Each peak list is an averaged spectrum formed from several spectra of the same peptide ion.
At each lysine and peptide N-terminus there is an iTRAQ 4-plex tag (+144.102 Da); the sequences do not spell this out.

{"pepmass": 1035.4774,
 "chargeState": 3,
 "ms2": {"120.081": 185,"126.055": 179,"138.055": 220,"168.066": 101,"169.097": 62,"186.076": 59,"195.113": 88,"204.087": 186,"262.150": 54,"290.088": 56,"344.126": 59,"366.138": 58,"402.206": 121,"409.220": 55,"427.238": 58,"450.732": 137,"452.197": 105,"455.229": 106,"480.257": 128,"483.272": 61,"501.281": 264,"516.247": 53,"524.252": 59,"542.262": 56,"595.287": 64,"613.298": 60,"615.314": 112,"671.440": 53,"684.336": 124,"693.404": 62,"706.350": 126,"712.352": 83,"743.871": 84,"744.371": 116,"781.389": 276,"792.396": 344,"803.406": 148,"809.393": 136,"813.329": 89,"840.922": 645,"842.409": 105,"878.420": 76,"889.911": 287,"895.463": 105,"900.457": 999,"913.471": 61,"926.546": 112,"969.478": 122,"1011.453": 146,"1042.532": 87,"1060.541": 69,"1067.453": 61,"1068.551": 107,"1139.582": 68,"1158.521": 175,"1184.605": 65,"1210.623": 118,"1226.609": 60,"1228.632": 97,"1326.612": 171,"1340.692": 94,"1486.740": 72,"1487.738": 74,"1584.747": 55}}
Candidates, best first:
- SVTS(+79.97)PISDFPAPPPYSAVS(+79.97)PPPEAFSR (80%)
- S(+79.97)VTSPISDFPAPPPYSAVS(+79.97)PPPEAFSR (15%)
- SVT(+79.97)SPISDFPAPPPYSAVS(+79.97)PPPEAFSR (5%)
Protein match: Synaptopodin-2 (Synpo2, Q91YE8); Species: Mus musculus
Annotated peaks (top candidate): 120.081 (immonium F) | 169.097 (int PA) | 195.113 (int PP) | 262.150 (y2+) | 402.206 (y7++) | 409.220 (y3+) | 450.732 (y8++) | 455.229 (int PPPY) | 480.257 (y4+) | 501.281 (b4-H3PO4+) | 516.247 (int PPYSA) | 542.262 (int PPPYS) | 613.298 (int PPPYSA) | 615.314 (int PPYSAV) | 706.350 (y6+) | 743.871 (y14-H3PO4++) | 744.371 (y14-H3PO4++ M+1) | 781.389 (a6+) | 792.396 (y15-H3PO4++) | 803.406 (y7+) | 809.393 (b6+) | 840.922 (y16-H3PO4++) | 878.420 (b7-H2O+) | 889.911 (y16++) | 900.457 (y8+) | 913.471 (b8-H3PO4+) | 969.478 (y9-H3PO4+) | 1011.453 (b8+) | 1060.541 (b9-H3PO4+) | 1067.453 (y9+) | 1068.551 (y10-H3PO4+) | 1139.582 (y11-H3PO4+) | 1158.521 (b9+) | 1226.609 (y12-H3PO4+) | 1228.632 (b11-H3PO4+) | 1326.612 (b11+) | 1486.740 (y14-H3PO4+) | 1487.738 (y14-H3PO4+ M+1)

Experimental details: Organism: Mus musculus. Fragmentation | HCD.